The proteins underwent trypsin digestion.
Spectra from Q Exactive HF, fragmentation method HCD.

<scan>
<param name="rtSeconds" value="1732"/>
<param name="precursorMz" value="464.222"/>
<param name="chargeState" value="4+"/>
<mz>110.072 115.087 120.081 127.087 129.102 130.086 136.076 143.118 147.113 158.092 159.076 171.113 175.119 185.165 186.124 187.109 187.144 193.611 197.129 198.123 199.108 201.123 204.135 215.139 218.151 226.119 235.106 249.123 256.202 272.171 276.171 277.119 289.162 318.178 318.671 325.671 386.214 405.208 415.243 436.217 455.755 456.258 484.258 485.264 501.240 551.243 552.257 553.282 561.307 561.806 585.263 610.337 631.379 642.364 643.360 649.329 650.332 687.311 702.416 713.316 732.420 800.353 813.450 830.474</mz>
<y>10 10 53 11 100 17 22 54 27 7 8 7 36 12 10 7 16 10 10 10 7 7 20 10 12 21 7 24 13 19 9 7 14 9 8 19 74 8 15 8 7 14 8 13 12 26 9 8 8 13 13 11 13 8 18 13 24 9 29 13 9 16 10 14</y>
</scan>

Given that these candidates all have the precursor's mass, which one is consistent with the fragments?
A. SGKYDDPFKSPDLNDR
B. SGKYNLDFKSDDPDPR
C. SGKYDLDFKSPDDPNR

C, sequence SGKYDLDFKSPDDPNR.

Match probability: 0.99
Peaks accounted for: 120.081 immonium F, 136.076 immonium Y, 158.092 y1-NH3, 175.119 y1, 193.611 y3²⁺, 289.162 y2, 386.214 y3, 436.217 b4, 501.240 y4, 551.243 b5, 713.316 y6, 800.353 y7